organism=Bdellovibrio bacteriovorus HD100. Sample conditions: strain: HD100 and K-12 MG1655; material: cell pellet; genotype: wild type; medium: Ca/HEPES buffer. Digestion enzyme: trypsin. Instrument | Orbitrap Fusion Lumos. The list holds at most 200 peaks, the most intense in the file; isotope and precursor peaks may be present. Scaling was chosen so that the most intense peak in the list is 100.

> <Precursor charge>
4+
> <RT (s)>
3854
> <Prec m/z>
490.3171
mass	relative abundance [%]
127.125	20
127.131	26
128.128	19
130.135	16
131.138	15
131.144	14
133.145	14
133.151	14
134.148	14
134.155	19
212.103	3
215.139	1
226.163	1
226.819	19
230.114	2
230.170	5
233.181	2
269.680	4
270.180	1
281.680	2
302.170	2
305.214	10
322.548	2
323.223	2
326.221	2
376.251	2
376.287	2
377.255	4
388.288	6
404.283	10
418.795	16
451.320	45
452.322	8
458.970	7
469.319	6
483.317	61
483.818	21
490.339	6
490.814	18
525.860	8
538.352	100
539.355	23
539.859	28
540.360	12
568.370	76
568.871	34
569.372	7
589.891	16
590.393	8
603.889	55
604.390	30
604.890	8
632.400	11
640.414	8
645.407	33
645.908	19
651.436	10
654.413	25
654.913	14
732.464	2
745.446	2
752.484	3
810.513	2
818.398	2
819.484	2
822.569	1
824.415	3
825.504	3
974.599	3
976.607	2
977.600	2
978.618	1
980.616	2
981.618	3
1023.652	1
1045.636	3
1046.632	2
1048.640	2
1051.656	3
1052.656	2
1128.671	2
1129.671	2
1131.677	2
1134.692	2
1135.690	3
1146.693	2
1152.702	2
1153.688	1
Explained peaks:
| m/z | ion |
|---|---|
| 451.320 | y1 |
| 226.163 | y1++ |
| 538.352 | y2 |
| 269.680 | y2++ |
| 651.436 | y3 |
| 326.221 | y3++ |
| 752.484 | y4 |
| 404.283 | b1 |
| 418.795 | b2++ |
| 483.317 | b3++ |
| 539.859 | b4++ |
| 568.370 | b5++ |
| 603.889 | b6++ |
| 654.413 | b7++ |
| 976.607 | y7-NH3 |
| 645.407 | b7-H2O++ |
| 376.287 | a1 |
| 212.103 | internal GAT-H2O |
| 215.139 | internal TL |
| 230.114 | internal GAT |
| 302.170 | internal TLS |
| 305.214 | whole tag |
| 127.125 | tag reporter |
| 127.131 | tag reporter |
| 128.128 | tag reporter |
| 130.135 | tag reporter |
| 131.138 | tag reporter |
| 131.144 | tag reporter |
| 133.145 | tag reporter |
| 133.151 | tag reporter |
| 134.148 | tag reporter |
| 134.155 | tag reporter |
| 270.180 | y2++ M+1 |
| 452.322 | y1 M+1 |
| 483.818 | b3++ M+1 |
| 539.355 | y2 M+1 |
| 540.360 | b4++ M+1 |
| 568.871 | b5++ M+1 |
| 569.372 | b5++ M+2 |
| 604.390 | b6++ M+1 |
| 604.890 | b6++ M+2 |
| 645.908 | b7-H2O++ M+1 |
| 654.913 | b7++ M+1 |
ID: (+304.21)-VK(+304.21)ELGATLSK(+304.21)
Estimated probability: 50%
Other possibilities: (+304.21)-VK(+304.21)EIGATLSK(+304.21) (50%)
Precursor neutral mass: 1957.239 Da